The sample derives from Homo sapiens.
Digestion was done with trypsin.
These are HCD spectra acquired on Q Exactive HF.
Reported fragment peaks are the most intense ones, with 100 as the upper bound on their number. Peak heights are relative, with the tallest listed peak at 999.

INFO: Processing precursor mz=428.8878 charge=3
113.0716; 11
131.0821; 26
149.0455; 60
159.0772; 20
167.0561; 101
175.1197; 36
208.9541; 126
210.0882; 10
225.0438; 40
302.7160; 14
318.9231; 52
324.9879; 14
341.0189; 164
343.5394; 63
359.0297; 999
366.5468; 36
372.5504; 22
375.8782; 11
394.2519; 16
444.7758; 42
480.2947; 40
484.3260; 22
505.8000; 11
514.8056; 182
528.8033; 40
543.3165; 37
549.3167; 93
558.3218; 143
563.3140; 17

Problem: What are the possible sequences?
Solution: ASS[Phospho]ATFRPVIR
Probability: 0.99

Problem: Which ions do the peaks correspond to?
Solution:
ion	m/z
a2+	131.08
b2+	159.08
y1+	175.12
y6++	394.25
y7++	444.78
y8++	480.29
y4+	484.33
y9-H3PO4++	514.81
y10-H3PO4++	558.32

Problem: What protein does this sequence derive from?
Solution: Centrosomal protein of 170 kDa protein B (CEP170B, Q9Y4F5), residues 603 to 613.

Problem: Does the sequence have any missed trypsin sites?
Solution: None.

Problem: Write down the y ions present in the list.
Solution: y1, y4, y6, y7 and y8.